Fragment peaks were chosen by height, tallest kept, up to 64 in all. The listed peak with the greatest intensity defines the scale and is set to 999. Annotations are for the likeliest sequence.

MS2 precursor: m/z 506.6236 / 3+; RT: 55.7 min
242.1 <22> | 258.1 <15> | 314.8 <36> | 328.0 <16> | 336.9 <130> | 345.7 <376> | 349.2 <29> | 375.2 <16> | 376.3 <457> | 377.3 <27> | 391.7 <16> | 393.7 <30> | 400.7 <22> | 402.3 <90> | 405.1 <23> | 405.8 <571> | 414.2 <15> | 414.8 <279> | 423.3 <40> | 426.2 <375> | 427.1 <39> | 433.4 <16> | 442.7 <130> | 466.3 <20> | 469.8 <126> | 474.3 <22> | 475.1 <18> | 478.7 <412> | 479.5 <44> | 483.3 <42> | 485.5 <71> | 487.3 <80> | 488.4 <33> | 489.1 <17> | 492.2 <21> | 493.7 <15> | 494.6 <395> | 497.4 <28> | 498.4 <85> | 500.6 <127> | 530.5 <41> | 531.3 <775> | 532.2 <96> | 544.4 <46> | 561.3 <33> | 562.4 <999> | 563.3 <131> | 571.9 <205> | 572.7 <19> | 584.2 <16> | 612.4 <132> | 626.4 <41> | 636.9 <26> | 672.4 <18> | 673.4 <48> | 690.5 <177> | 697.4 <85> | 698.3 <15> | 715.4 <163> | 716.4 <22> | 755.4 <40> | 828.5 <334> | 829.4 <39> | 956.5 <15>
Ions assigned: 376.3 y1; 562.4 y3; 690.5 y4; 345.7 y4++; 402.3 y5++; 494.6 y7++; 531.3 b3; 715.4 b5; 828.5 b6; 414.8 b6++; 478.7 b7++; 571.9 b9++; 487.3 y2-H2O; 673.4 y4-NH3; 697.4 b5-H2O; 349.2 b5-H2O++; 405.8 b6-H2O++; 469.8 b7-H2O++; 498.4 b8-H2O++; 500.6 prec-H2O+++; 377.3 y1 M+1; 532.2 b3 M+1; 563.3 y3 M+1; 698.3 b5-H2O M+1; 716.4 b5 M+1; 829.4 b6 M+1
Candidates, best first:
1) [+229.1629]-DSVPSLQGEK[+229.1629], 99%
Mods: a TMT 6/10/11-plex tag on the N-terminus and a TMT 6/10/11-plex tag on K10
Error: -0.9 ppm
Bonds covered: 5 of 9
Protein: Protein max (MAX, P61244)
Protein positions: 48-57
Organism: Homo sapiens

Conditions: Organism: Homo sapiens. Sample conditions: fraction: 18. The proteins were cleaved with trypsin. The mass spectrometer used was Orbitrap Fusion Lumos, with CID as the fragmentation method. Low-resolution MS/MS; allow 0.5 m/z on fragment masses.